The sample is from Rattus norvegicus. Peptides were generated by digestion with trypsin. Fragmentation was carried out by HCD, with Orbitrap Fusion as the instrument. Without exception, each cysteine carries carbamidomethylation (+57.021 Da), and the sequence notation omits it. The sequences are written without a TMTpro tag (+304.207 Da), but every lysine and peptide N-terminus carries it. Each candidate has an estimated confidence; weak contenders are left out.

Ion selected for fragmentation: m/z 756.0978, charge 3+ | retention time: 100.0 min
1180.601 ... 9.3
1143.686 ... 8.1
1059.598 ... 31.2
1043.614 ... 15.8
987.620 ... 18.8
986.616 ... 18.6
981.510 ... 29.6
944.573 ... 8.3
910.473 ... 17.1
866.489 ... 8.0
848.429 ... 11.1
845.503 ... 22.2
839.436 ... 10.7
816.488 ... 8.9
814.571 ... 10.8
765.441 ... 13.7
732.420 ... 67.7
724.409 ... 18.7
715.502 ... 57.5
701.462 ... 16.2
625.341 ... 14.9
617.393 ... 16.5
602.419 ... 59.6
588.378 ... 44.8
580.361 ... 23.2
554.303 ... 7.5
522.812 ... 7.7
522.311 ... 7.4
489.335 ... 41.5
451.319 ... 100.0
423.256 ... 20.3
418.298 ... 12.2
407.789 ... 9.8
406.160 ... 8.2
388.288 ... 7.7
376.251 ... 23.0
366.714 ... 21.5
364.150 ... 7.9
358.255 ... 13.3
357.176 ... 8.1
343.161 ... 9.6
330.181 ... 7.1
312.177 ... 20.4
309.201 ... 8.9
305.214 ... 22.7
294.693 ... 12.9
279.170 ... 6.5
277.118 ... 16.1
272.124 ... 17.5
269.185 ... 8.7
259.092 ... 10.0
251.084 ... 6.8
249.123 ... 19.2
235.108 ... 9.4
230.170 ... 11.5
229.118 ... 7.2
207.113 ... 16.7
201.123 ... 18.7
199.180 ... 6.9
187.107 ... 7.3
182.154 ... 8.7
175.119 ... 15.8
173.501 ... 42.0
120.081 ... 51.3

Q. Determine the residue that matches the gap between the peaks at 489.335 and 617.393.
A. Observed 128.058, residue mass 128.059, matched to glutamine (Q).

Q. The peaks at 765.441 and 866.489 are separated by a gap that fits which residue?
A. Observed 101.048, residue mass 101.048, matched to threonine (T).

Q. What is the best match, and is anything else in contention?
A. ALQDLVDLLDTGQEK
How sure: high

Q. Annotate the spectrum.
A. intact tag (305.214); int(LQD) (357.176); b1 (376.251); y1 (451.319); b2 (489.335); y2 (580.361); b3 (617.393); b4 (732.420); y4 (765.441); b5 (845.503); y5 (866.489); b6 (944.573); y6 (981.510); b7 (1059.598)
Probable co-eluting peptide: ALLLVGDVAQAADVAIEHR, charge 3, m/z 755.77; its peaks: y1 (175.119); y2 (312.177); y4 (554.303); b3 (602.419); y5 (625.341); b4 (715.502); y6 (724.409); b5 (814.571); y7 (839.436); y8 (910.473); b7 (986.616); y11 (1180.601)